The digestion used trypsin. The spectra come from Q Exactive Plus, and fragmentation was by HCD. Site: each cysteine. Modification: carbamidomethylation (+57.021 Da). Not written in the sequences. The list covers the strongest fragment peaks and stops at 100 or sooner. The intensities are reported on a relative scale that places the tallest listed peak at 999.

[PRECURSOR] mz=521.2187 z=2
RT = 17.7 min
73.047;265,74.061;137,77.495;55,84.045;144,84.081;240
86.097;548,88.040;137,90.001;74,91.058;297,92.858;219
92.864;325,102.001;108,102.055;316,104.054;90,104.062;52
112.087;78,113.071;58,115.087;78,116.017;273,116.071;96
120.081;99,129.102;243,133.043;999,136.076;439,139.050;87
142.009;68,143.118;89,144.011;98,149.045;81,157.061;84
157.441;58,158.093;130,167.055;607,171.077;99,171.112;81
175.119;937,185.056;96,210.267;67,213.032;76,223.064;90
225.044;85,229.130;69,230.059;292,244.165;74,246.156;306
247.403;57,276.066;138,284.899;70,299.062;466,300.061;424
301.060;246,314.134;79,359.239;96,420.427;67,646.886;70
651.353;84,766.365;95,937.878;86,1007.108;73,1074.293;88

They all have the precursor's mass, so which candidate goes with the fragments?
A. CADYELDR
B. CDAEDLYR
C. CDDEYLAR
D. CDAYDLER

Answer: C (CDDEYLAR). Ion matches (b and y): 1 for A, 3 for B, 6 for C and 3 for D.

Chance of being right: 95%
Fragment matches: 133.04 a1+; 175.12 y1+; 86.10 Imm-L/I; 136.08 Imm-Y; 102.06 Imm-E; 246.16 y2+; 84.05 Imm-E-H2O; 276.07 b2+; 88.04 Imm-D; 158.09 y1-NH3+; 359.24 y3+; 766.37 y6+; 651.35 y5+; 112.09 Imm-R-NH3; 229.13 y2-NH3+